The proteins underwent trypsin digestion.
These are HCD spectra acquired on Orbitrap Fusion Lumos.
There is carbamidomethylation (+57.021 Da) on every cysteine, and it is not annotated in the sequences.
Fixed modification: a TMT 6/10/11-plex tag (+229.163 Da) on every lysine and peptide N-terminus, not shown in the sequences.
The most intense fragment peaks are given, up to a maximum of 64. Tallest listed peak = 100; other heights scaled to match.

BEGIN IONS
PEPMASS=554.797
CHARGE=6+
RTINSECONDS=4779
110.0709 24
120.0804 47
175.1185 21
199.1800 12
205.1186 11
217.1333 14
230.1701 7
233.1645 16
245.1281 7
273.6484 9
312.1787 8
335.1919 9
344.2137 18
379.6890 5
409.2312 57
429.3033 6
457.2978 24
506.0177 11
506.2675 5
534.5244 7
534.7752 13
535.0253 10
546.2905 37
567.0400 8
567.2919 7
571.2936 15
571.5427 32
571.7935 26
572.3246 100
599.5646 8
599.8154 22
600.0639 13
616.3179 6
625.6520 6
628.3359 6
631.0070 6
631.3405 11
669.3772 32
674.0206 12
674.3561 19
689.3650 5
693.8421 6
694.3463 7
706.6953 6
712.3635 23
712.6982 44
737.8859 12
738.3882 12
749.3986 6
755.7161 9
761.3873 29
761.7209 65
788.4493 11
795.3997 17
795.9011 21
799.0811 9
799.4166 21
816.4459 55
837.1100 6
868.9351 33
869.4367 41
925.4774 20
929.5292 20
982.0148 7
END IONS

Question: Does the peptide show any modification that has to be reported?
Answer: No modifications to list.

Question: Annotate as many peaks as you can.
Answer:
  175.1185 y1
  312.1787 y2
  409.2312 y3
  205.1186 y3^2
  546.2905 y4
  273.6484 y4^2
  379.6890 y6^2
  693.8421 y13^2
  631.0070 y15^3
  674.0206 y16^3
  712.3635 y17^3
  761.3873 y18^3
  799.0811 y19^3
  344.2137 b1
  457.2978 b2
  572.3246 b3
  669.3772 b4
  816.4459 b5
  929.5292 b6
  799.4166 b5-NH3
  429.3033 a2
  788.4493 a5
  217.1333 int. PF-CO
  245.1281 int. PF
  749.3986 int. DEFK
  110.0709 imm H
  120.0804 imm F
  230.1701 cleaved tag
  631.3405 y15^3+i
  674.3561 y16^3+i
  694.3463 y13^2+i
  712.6982 y17^3+i
  761.7209 y18^3+i

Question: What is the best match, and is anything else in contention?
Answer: NLDPFLLFDEFKGGRPGGFPDHPHR
Confidence: very high

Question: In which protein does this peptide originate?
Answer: Pirin (PIR, O00625), residues 35 to 59.

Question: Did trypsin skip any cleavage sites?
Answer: 1, C-terminal to K12.

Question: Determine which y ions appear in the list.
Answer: y1, y2, y3, y4, y6, y13, y15, y16, y17, y18 and y19.

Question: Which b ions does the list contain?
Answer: b1, b2, b3, b4, b5 and b6.